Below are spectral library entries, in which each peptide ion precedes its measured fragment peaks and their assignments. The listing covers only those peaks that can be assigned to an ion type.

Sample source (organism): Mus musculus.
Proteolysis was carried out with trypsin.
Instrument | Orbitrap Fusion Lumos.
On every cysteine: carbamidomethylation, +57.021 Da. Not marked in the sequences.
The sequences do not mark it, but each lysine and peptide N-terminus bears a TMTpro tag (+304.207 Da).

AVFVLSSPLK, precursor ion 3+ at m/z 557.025
120.0812	36	immonium F
157.0979	3	internal SP-CO
183.1501	14	internal PL-CO
185.0931	2	internal SP
211.1457	3	internal PL
305.2157	12	tag ion
331.2346	11	y3++
348.2596	3	a1
376.2515	17	b1
447.3291	3	a2
451.3218	54	y1
475.3220	42	b2
564.4056	27	y2
594.3975	7	a3
622.3909	100	b3
661.4594	31	y3
721.4591	54	b4
748.4940	5	y4
834.5480	5	b5
835.5200	5	y5
903.5700	4	b6-H2O
Probability: 0.99

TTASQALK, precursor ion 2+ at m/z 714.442
305.2171	49	tag ion
378.2645	19	a1
406.2657	30	b1
451.3201	100	y1
564.4058	31	y2
578.3549	35	b3
635.4402	44	y3
665.3845	37	b4
793.4467	60	b5
850.5316	20	y5
864.4737	68	b6
977.5681	38	b7
Probability: 0.99

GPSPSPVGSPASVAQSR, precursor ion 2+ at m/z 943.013
175.1207	17	y1
305.2169	25	tag ion
362.2368	73	b1
461.2487	26	y4
518.3298	35	a3
546.3234	68	b3
702.4086	23	a5
712.3809	15	b5-H2O
730.4064	56	b5
815.4441	66	y8
902.4795	19	y9
959.4922	60	y10
1155.6067	100	y12
1339.7147	84	y14
1523.7725	33	y16
Probability: 0.99

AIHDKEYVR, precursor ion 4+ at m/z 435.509
102.0556	2	immonium E
110.0717	100	immonium H
112.0876	3	immonium R-NH3
136.0761	7	immonium Y
158.0930	4	y1-NH3
175.1197	18	y1
253.0949	5	internal HD
257.1617	3	y2-NH3
274.1887	2	y2
305.2158	17	tag ion
313.7016	3	b3++
348.2586	10	a1
371.2164	6	b4++
376.2533	50	b1
417.5680	7	y7+++
437.2534	7	y3
461.3455	5	a2
489.3373	33	b2
499.8030	9	y5++
557.3162	16	y6++
566.2935	7	y4
625.8459	8	y7++
677.3836	3	internal DKE
Probability: 0.99